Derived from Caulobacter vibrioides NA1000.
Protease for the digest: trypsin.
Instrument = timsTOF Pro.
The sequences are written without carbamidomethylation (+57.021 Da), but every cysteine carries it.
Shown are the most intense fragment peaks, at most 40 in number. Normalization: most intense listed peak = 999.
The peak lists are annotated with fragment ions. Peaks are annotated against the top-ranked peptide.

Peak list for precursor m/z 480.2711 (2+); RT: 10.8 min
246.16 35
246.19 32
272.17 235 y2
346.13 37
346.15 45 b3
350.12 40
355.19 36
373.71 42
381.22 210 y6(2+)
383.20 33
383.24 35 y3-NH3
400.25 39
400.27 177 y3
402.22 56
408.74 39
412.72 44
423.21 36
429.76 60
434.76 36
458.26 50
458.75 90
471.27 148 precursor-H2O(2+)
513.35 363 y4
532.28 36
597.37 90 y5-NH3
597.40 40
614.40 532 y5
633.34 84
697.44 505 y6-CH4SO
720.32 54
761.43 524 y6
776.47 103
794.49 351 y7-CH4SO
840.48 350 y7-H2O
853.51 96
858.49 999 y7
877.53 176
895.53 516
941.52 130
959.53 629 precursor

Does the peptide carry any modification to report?
Yes. Mods: oxidation on M3.

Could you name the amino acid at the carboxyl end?
Arginine [R].

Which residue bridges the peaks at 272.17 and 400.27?
The interval measures 128.10 and matches lysine (K), residue mass 128.09.

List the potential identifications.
{"TPM(+15.99)TLKPR": 0.99}

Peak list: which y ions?
y2, y3, y4, y5, y6 and y7.

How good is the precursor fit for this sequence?
Since the calculated m/z is 480.2708, the error works out to +0.7 ppm.

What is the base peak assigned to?
m/z 858.49: y7, the last 7 residues (PMTLKPR), charge 1+.

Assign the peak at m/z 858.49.
The peak at m/z 858.49 comes from y7, that is, the last 7 residues (PMTLKPR), charge 1+.